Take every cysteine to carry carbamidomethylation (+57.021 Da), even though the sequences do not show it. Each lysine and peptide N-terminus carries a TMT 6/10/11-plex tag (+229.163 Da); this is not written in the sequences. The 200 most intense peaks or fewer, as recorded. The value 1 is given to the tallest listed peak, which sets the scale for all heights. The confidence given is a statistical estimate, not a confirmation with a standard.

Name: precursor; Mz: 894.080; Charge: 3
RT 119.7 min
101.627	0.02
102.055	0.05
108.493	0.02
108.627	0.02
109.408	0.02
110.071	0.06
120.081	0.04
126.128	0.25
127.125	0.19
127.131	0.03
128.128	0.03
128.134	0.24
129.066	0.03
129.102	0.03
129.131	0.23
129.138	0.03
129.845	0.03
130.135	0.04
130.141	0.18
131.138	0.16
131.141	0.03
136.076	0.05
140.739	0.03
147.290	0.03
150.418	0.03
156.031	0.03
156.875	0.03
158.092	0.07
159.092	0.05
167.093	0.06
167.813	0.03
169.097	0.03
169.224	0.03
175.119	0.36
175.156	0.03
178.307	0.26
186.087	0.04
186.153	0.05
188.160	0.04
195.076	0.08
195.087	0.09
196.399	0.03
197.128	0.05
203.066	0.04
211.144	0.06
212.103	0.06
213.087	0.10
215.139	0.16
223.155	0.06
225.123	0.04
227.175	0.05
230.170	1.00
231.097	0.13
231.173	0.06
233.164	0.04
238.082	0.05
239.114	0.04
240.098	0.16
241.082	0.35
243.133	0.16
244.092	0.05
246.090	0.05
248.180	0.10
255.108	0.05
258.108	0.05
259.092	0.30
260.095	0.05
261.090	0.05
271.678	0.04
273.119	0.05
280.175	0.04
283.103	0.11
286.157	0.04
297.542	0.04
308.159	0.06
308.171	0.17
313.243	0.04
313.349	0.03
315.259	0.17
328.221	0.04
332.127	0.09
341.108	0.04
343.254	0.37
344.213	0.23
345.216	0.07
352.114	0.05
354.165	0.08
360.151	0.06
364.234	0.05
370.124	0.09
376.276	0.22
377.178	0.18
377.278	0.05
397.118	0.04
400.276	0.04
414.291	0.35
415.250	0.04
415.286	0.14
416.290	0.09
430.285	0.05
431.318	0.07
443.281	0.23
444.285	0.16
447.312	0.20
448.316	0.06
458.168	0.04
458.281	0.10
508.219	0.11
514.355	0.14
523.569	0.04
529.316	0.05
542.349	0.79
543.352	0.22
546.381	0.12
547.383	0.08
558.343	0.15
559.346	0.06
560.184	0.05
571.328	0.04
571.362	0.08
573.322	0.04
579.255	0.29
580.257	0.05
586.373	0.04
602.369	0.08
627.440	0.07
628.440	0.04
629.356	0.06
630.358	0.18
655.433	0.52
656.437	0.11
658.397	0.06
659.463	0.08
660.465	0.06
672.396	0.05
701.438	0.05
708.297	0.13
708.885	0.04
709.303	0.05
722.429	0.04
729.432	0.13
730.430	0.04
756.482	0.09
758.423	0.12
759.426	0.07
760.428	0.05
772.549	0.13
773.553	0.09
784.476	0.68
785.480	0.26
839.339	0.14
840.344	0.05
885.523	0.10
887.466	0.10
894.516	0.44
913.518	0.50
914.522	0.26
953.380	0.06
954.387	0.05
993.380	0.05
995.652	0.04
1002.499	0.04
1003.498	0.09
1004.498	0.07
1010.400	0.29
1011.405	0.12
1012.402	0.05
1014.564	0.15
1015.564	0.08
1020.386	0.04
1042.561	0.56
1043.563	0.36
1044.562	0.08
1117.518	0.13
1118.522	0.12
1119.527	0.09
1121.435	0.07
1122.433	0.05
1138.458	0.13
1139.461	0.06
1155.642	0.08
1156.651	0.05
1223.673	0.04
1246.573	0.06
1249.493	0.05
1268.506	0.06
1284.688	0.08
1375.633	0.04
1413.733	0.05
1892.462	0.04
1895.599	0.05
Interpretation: IAQLEEELEEEQGNMEAMSDR (0.99)
PTMs: only the fixed ones
Chemical formula: C106[13C]4H179N28[15N]O44S2
Calculated monoisotopic mass: 2679.2207 Da
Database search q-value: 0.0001
From protein: Myosin-11 (Myh11, O08638)
Organism: Mus musculus
Marked peaks: 175.119 is y1, 377.178 is y3, 508.219 is y4, 579.255 is y5, 708.297 is y6, 839.339 is y7, 953.380 is y8, 1010.400 is y9, 1138.458 is y10, 343.254 is b1, 414.291 is b2, 542.349 is b3, 655.433 is b4, 784.476 is b5, 913.518 is b6, 1042.561 is b7, 1155.642 is b8, 1284.688 is b9, 1413.733 is b10, 158.092 is y1-NH3, 273.119 is y2-NH3, 360.151 is y3-NH3, 993.380 is y9-NH3, 1121.435 is y10-NH3, 1249.493 is y11-H2O, 315.259 is a1, 514.355 is a3, 627.440 is a4, 756.482 is a5, 885.523 is a6, 1014.564 is a7, 186.087 is int QG, 203.066 is int SD, 215.139 is int LE-CO, 225.123 is int LE-H2O, 231.097 is int EE-CO, 240.098 is int EQ-H2O, 241.082 is int EE-H2O, 243.133 is int LE, 246.090 is int NM, 258.108 is int EQ, 259.092 is int EE, 261.090 is int ME, 332.127 is int MEA, 102.055 is immonium E, 230.170 is tag ion, 126.128 is reporter, 127.125 is reporter, 127.131 is reporter, 128.128 is reporter, 128.134 is reporter, 129.131 is reporter, 129.138 is reporter, 130.135 is reporter, 130.141 is reporter, 131.138 is reporter, 131.141 is reporter, 231.173 is tag ion 13C, 260.095 is int EE 13C, 543.352 is b3 13C, 580.257 is y5 13C, 628.440 is a4 13C, 656.437 is b4 13C, 709.303 is y6 13C, 785.480 is b5 13C, 840.344 is y7 13C, 914.522 is b6 13C, 954.387 is y8 13C, 1011.405 is y9 13C, 1012.402 is y9 13C2, 1015.564 is a7 13C, 1043.563 is b7 13C, 1044.562 is b7 13C2, 1122.433 is y10-NH3 13C, 1139.461 is y10 13C, 1156.651 is b8 13C

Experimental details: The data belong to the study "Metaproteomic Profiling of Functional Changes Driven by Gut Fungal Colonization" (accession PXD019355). Material from Mus musculus was analysed. Gnotobiotic mice were colonized with a bacterial consortium, a fungal consortium, both, or kept germ-free to study how gut fungi change the host proteome. Jejunal tissue was analysed with TMT 6-plex labelling, with several samples mixed in each run. Sample conditions: material: jejunal tissue. Peptides were generated by digestion with trypsin. Peptides were fragmented with HCD and the spectra were recorded on Orbitrap Fusion Lumos.